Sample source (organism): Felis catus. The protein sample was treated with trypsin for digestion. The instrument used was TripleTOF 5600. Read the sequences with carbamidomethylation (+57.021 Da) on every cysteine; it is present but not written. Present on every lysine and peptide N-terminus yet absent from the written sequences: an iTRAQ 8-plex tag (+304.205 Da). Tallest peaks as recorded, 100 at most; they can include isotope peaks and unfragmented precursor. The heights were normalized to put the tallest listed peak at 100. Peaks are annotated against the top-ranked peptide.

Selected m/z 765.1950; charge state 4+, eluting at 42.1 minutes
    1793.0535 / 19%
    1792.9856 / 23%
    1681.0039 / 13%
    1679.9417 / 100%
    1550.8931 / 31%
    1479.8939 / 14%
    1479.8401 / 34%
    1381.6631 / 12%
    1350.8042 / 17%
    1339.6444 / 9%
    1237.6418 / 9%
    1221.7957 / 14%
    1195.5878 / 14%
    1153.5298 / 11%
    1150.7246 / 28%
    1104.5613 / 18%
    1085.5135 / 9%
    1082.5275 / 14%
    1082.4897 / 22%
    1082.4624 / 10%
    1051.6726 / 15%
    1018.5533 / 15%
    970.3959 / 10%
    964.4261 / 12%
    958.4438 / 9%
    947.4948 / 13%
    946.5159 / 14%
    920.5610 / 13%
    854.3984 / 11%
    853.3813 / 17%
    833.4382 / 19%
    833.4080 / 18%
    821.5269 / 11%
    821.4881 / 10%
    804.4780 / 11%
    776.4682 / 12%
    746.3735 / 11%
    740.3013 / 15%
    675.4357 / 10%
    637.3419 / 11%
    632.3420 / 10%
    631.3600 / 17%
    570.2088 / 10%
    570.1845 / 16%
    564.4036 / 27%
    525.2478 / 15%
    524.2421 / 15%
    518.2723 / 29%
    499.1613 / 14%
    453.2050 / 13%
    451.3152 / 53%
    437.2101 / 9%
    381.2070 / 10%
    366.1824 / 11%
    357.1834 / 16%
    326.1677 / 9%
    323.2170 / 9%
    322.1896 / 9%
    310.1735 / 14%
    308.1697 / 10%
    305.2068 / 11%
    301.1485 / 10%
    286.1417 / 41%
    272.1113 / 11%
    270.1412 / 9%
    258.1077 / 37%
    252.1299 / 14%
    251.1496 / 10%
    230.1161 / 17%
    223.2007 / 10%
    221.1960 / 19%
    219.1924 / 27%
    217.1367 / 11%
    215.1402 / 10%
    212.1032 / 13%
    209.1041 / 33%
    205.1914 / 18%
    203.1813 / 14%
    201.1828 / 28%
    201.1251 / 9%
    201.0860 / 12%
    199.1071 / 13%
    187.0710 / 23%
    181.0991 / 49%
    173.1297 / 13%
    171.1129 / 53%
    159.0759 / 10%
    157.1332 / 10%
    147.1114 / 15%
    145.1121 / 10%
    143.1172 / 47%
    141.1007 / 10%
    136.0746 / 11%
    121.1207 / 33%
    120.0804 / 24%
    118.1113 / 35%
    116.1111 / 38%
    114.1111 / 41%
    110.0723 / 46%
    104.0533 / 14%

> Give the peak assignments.
451.3152: y1 +K; 564.4036: y2 +L; 821.4881: y4 +QE; 920.5610: y5 +V; 1051.6726: b4; 1150.7246: b5 +V; 1221.7957: b6 +A; 1350.8042: b7 +E; 1479.8401: b8 +E; 1550.8931: b9 +A; 1679.9417: b10 +E; 1793.0535: b11 +L; 675.4357: y3-H2O; 804.4780: y4-NH3; 104.0533: Imm-M; 114.1111: reporter ion; 116.1111: reporter ion; 118.1113: reporter ion; 121.1207: reporter ion

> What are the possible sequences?
KNSLVAEEAELMITVQELK, very strong

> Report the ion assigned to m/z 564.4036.
The ion at m/z 564.4036 is y2, corresponding to the last 2 residues (LK), charge 1+.

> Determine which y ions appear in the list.
y1, y2, y4 and y5.

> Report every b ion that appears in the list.
b4, b5, b6, b7, b8, b9, b10 and b11.